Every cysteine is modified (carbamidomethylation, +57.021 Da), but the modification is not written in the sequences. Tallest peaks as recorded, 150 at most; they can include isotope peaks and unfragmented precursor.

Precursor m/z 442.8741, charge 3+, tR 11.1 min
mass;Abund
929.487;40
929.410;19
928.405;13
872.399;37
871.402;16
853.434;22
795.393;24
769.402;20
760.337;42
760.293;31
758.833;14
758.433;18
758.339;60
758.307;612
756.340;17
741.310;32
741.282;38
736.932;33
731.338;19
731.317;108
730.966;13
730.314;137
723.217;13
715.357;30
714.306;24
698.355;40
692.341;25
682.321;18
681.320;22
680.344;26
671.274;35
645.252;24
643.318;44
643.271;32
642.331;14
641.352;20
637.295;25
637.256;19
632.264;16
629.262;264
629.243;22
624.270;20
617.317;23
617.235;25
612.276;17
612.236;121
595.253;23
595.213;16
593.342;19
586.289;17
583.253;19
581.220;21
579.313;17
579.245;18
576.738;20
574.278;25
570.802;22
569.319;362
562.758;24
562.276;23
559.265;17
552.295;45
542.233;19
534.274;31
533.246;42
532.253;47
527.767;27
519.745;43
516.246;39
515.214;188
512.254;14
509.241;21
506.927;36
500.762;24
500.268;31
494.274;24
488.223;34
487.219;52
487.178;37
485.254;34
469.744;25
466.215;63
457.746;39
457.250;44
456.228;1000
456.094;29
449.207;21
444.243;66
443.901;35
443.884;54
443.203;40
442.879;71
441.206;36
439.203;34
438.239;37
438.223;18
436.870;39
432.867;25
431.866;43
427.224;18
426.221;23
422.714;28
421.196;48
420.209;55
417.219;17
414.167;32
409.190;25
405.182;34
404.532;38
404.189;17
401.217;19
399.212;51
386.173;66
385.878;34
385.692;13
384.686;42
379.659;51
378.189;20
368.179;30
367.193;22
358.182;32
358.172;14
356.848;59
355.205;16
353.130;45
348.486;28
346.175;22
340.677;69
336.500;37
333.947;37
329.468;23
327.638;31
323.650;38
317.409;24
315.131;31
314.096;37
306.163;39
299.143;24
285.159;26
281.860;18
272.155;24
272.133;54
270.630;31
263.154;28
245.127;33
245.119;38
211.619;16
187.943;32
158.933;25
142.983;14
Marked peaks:
ion	m/z
y3	399.21
y4	456.23
y5	569.32
y5^2	285.16
y6	698.36
y10^3	404.53
b2	272.13
b3	386.17
b4	515.21
b5	629.26
b5^2	315.13
b6	758.31
b6^2	379.66
b7	871.40
b8	928.41
b9^2	533.25
y2-NH3	245.13
y4-H2O	438.22
y4-NH3	439.20
y5-NH3	552.30
y6-H2O	680.34
y6-NH3	681.32
y6-H2O^2	340.68
b5-NH3	612.24
b6-NH3	741.28
a3	358.18
parent-H2O^3	436.87
internal NENE	487.18
y6-NH3 iso1	682.32
Proposed peptide: DRNENEIGHSR
ID confidence: firm, 99%
Runners-up: nothing close
PTMs: none
Theoretical neutral mass: 1325.6072 Da
Mass error: -5.1 ppm
Matched intensity: 48%
Bond coverage: 9 of 10
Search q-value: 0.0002
Protein match: Sideroflexin-2 (SFXN2, Q96NB2)
Organism: Homo sapiens

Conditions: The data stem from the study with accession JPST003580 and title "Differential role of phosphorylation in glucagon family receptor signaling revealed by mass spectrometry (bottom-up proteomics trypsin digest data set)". Sample source (organism): Homo sapiens. The sample: strain: FreeStyle 293-F; material: cells; treatment: biotinylated GCGR agonist; dose: 1 µM; time: 10 min. Peptides were produced with trypsin as the protease.